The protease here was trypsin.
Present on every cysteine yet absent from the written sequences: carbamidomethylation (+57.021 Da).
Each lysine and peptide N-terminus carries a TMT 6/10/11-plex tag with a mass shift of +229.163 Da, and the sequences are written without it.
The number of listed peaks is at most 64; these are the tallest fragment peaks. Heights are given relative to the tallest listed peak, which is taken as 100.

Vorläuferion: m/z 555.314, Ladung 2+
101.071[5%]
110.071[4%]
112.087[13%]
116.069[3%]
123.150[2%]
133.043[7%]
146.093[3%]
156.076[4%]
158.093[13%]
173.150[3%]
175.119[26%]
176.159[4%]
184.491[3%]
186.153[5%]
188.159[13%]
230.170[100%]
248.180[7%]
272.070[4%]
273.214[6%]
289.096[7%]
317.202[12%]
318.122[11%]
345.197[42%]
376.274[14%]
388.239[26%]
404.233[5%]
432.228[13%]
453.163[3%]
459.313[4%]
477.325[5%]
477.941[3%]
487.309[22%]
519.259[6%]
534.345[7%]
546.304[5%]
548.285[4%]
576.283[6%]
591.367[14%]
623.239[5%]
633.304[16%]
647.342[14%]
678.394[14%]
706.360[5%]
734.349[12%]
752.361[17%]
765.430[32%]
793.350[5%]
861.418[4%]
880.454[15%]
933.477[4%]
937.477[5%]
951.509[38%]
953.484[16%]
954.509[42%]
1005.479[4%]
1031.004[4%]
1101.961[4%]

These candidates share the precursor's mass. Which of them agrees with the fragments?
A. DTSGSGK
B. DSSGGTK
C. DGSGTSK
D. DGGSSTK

B. Matched b and y ions stand at 4 for A, 12 for B, 4 for C and 6 for D.

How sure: 0.99
Assignments: 230.170 = cleaved tag | 317.202 = a1 | 345.197 = b1 | 376.274 = y1 | 404.233 = a2 | 432.228 = b2 | 459.313 = y2-H2O | 477.325 = y2 | 519.259 = b3 | 534.345 = y3 | 546.304 = precursor-H2O++ | 548.285 = a4 | 576.283 = b4 | 591.367 = y4 | 633.304 = b5 | 678.394 = y5 | 706.360 = a6 | 734.349 = b6 | 765.430 = y6